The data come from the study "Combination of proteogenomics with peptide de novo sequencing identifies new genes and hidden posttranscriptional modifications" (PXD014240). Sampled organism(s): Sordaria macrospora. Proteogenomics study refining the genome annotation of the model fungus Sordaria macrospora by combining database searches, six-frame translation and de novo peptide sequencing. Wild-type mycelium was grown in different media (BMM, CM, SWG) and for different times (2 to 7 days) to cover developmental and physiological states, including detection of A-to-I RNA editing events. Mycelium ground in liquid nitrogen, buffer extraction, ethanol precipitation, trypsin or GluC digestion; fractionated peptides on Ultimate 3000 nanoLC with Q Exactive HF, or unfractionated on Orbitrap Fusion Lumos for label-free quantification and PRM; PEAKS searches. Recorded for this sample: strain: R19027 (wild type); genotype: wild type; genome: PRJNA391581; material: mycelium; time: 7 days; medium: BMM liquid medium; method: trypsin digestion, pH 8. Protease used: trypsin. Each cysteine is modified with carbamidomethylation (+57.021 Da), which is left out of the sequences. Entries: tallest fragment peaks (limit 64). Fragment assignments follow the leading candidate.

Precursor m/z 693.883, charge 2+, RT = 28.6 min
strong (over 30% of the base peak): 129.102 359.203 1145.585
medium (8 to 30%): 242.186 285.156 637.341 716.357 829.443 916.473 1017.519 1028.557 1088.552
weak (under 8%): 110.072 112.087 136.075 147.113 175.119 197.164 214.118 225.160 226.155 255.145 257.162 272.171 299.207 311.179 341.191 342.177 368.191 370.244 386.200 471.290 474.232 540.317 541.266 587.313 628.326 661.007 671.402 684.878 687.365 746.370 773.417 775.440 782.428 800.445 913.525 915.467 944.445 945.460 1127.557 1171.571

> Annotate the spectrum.
imm. R-NH3: 112.087
y(1)+: 175.119
b(2)-NH3+: 225.160
b(2)+: 242.186
int. KGA: 257.162
b(3)+: 299.207
y(3)-H2O+: 341.191
y(3)-NH3+: 342.177
y(3)+: 359.203
b(4)+: 370.244
b(5)+: 471.290
y(4)+: 474.232
b(6)-H2O+: 540.317
y(5)+: 587.313
y(12)-H2O++: 628.326
y(12)++: 637.341
b(7)+: 671.402
prec-H2O++: 684.878
y(6)+: 716.357
b(8)-H2O+: 782.428
b(8)+: 800.445
y(7)+: 829.443
b(9)+: 913.525
y(8)+: 916.473
y(9)+: 1017.519
b(10)+: 1028.557
y(10)+: 1088.552
y(11)-H2O+: 1127.557
y(11)+: 1145.585

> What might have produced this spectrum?
LKGATSLEIDPSR - 99%

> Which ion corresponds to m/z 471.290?
The signal at m/z 471.290 is annotated b(5)+: the first 5 residues (LKGAT), charge 1+.